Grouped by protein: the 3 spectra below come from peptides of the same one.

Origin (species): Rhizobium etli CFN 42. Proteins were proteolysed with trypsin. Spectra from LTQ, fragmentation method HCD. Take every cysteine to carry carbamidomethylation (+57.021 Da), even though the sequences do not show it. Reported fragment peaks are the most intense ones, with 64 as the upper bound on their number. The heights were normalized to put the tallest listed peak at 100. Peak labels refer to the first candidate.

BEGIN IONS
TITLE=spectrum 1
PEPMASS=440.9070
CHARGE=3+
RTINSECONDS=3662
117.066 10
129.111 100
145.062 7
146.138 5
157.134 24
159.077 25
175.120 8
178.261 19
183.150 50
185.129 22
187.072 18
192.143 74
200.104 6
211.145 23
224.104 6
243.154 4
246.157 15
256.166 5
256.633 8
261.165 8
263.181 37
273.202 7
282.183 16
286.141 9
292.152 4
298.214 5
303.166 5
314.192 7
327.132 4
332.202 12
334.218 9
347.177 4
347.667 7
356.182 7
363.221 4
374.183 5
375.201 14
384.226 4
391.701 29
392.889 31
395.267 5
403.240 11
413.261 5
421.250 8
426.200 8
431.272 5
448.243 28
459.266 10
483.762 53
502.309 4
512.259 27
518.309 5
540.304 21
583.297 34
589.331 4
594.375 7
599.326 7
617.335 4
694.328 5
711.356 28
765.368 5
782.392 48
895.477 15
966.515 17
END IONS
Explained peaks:
y1 +R 175.12
y2 +A 246.16
y3 +E 375.20
y4 +H 512.26
y4^2+ 256.63
y5 +A 583.30
y5^2+ 292.15
y6 +Q 711.36
y6^2+ 356.18
y7 +A 782.39
y7^2+ 391.70
y8 +L 895.48
y8^2+ 448.24
y9 +A 966.52
y9^2+ 483.76
y10^2+ +L 540.30
y11^3+ +P 392.89
b2 +GS 145.06
y6-NH3 694.33
y6-H2O^2+ 347.18
y6-NH3^2+ 347.67
y7-NH3 765.37
b3-H2O 224.10
a2 117.07
internal ALA 256.17
internal PLA 282.18
internal LAL 298.21
internal ALAQ 384.23
internal PLAL 395.27
Candidate: GSPLALAQAHEAR (0.99)

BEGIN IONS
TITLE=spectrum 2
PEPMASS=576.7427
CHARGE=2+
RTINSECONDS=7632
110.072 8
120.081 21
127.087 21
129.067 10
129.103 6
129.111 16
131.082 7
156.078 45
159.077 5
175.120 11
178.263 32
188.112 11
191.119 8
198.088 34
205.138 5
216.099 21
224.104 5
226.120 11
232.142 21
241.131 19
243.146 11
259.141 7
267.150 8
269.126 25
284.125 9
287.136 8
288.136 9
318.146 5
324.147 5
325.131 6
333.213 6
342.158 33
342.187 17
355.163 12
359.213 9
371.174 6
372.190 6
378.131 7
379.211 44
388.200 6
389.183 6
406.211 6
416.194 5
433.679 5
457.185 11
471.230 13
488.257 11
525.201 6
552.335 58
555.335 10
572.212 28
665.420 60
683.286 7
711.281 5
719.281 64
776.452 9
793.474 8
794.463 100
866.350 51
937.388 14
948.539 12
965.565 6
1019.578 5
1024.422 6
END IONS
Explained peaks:
y1 +H 156.08
y2 +W 342.16
y3 +D 457.19
y4 +D 572.21
y5 +F 719.28
y6 +F 866.35
y6^2+ 433.68
y7 +A 937.39
y8 +S 1024.42
b2 +AG 129.07
b3 +S 216.10
b4 +A 287.14
y2-H2O 324.15
b3-H2O 198.09
b4-H2O 269.13
b5-H2O 416.19
a4 259.14
internal FDD 378.13
internal FFDD 525.20
imm H 110.07
imm F 120.08
Candidate: AGSAFFDDWH (0.99)

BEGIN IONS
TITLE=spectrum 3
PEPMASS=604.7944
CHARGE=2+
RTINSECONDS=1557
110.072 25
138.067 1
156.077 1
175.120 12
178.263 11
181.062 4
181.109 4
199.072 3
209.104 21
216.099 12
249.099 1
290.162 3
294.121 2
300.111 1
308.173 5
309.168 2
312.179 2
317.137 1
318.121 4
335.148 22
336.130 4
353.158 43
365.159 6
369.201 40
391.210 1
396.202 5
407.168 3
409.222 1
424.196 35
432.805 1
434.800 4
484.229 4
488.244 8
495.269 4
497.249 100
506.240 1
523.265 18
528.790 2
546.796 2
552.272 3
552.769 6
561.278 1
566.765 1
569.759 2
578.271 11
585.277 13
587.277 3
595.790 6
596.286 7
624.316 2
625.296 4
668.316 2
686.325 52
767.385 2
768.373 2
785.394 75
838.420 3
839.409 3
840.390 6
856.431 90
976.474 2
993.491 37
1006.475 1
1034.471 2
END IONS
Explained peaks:
y1 +R 175.12
y2 +H 312.18
y3 +G 369.20
y4 +D 484.23
y5 +T 585.28
y6 +T 686.33
y7 +V 785.39
y8 +A 856.43
y9 +H 993.49
y9^2+ 497.25
y10^2+ +Q 561.28
b2 +SQ 216.10
b3 +H 353.16
b4 +A 424.20
b5 +V 523.27
b6 +T 624.32
b8 +TD 840.39
b10 +GH 1034.47
y6-H2O 668.32
y7-H2O 767.39
y7-NH3 768.37
y8-H2O 838.42
y8-NH3 839.41
y9-H2O^2+ 488.24
y10-H2O^2+ 552.27
y10-NH3^2+ 552.77
b2-NH3 199.07
b3-H2O 335.15
b3-NH3 336.13
b4-NH3 407.17
b5-NH3 506.24
a4 396.20
a5 495.27
a10 1006.48
p-H2O^2+ 595.79
p-NH3^2+ 596.29
internal HA-CO 181.11
internal HA 209.10
internal HAV 308.17
internal HAVT 409.22
imm H 110.07
Candidate: SQHAVTTDGHR (0.99)

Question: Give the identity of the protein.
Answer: Porphobilinogen deaminase (hemC, Q2K3D6).

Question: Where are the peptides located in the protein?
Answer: GSPLALAQAHEAR (12-24), SQHAVTTDGHR (272-282), AGSAFFDDWH (300-309).

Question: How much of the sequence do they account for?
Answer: covered=34; length=309 residues; coverage=11%